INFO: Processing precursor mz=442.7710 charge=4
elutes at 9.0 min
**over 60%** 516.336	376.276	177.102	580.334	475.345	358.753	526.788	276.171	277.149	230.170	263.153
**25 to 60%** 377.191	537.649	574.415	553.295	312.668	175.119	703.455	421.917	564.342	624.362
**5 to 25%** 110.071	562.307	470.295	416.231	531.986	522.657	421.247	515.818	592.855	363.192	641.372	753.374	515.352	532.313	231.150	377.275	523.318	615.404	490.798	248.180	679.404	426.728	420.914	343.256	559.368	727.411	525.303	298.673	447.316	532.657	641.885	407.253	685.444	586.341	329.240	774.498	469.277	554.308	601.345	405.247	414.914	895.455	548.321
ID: (tmt)-TRPGPAQDAIK(tmt)R (almost certain)
Modifications: a TMT 6/10/11-plex tag on the N-terminus and a TMT 6/10/11-plex tag on K11; Monoisotopic mass: 1767.0521 Da; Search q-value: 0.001; Organism: Chlamydomonas reinhardtii; Neutral mass: 1767.055 Da
Fragment annotation: 175.119 (y1), 358.753 (y4²⁺), 515.818 (y7²⁺), 564.342 (y8²⁺), 592.855 (y9²⁺), 641.372 (y10²⁺), 405.247 (b6²⁺), 469.277 (b7²⁺), 526.788 (b8²⁺), 562.307 (b9²⁺), 531.986 (b11³⁺), 515.352 (y2-NH3), 470.295 (b2-NH3), 624.362 (b4-NH3), 553.295 (b9-H2O²⁺), 230.170 (intact tag)

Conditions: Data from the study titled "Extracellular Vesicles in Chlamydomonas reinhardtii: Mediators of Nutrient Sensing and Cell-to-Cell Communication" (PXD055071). The sample material stems from Chlamydomonas reinhardtii. Experimental condition: material: extracellular vesicles from culture medium. Proteins were digested with trypsin. The fragmentation method was HCD, and the measurements were made on Orbitrap Fusion.